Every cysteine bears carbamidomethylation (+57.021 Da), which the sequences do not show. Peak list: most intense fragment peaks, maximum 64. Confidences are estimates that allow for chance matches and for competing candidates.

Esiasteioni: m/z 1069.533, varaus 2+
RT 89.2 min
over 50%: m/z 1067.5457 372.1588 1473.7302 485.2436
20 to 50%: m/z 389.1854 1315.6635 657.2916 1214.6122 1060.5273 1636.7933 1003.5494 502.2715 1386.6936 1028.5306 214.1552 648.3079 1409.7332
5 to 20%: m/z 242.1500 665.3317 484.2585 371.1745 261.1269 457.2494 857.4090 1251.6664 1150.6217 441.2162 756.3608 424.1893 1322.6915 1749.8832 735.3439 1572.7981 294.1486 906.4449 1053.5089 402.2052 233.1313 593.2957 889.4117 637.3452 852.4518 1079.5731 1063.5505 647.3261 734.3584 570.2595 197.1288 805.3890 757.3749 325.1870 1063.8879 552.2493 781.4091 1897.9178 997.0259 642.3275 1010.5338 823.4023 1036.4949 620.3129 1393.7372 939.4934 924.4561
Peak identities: 214.16 a2, 233.13 int IM[Oxidation]-CO, 242.15 b2, 261.13 int IM[Oxidation], 294.15 y2, 325.19 b3-CH4SO, 371.17 b3-H2O, 372.16 b3-NH3, 389.19 b3, 424.19 y3-NH3, 441.22 y3, 484.26 b4-H2O, 485.24 b4-NH3, 502.27 b4, 552.25 y4-H2O, 570.26 y4, 593.30 y5-CH4SO, 647.33 b5-H2O, 648.31 b5-NH3, 657.29 y5, 665.33 b5, 734.36 b6-H2O, 735.34 b6-NH3, 756.36 y6, 805.39 b7-H2O, 823.40 b7, 857.41 y7, 906.44 b8-H2O, 924.46 b8, 1003.55 y9-CH4SO, 1053.51 b9-H2O, 1060.53 p-H2O^2+, 1067.55 y9, 1150.62 y10-CH4SO, 1214.61 y10, 1251.67 y11-CH4SO, 1315.66 y11, 1322.69 y12-CH4SO, 1386.69 y12, 1409.73 y13-CH4SO, 1473.73 y13, 1572.80 y14-CH4SO, 1636.79 y14, 1749.88 y15
Top hit: QIM[Oxidation]LYSATFPLTVSEFM[Oxidation]K
Confidence: confident
Alternative assignments: none
PTMs: oxidation on M3 and oxidation on M17 | Calculated mass: 2137.0476 Da | Matched intensity: 86% | Backbone bonds with an ion: 14 of 17 | Observed mass: 2137.051 Da

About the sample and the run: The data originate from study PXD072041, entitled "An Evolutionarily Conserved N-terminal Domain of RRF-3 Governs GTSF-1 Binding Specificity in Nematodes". Species listed for the study: Caenorhabditis briggsae and Pristionchus pacificus. The sample: material: whole animals (gravid adults); genotype: wild type; treatment: IgG control (rabbit IgG); time: adult; extract: immunoprecipitation. The peptides result from digestion with trypsin. Instrument used: Q Exactive Plus. Fragmentation used: HCD.